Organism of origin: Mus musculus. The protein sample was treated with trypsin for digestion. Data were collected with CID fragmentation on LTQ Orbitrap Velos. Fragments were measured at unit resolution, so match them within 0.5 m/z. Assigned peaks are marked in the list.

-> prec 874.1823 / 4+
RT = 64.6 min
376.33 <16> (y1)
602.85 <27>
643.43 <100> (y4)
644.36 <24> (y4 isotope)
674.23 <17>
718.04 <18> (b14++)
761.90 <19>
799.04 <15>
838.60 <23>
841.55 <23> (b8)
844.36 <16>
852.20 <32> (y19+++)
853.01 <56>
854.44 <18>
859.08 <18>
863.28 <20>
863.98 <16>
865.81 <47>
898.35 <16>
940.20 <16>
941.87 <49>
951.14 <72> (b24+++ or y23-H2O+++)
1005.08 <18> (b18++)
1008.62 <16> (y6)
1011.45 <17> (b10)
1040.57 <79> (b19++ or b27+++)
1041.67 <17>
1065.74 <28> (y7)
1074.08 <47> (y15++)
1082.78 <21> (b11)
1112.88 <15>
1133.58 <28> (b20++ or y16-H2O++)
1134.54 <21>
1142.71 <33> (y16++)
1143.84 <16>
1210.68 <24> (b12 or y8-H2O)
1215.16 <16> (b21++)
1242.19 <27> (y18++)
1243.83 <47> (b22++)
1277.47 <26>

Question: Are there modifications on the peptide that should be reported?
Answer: Yes, it has a TMT 6/10/11-plex tag on the N-terminus, N-ethylmaleimide on C16, N-ethylmaleimide on C24 and a TMT 6/10/11-plex tag on K28.

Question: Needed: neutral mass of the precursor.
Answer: Multiplying (m/z − 1.00728) by 4 gives a neutral mass of 3492.700 Da.

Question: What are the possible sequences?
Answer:
1. (tmt)-GPNGASAGVAAQHSQC(nem)FAAWYGHC(nem)PGLK(tmt)	0.99

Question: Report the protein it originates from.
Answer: Pyruvate dehydrogenase E1 component subunit beta, mitochondrial (Pdhb, Q9D051), residues 146 to 173.

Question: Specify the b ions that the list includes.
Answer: b8, b10, b11, b14, b18, b21 and b22.

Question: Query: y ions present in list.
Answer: y1, y4, y6, y7, y15, y16, y18 and y19.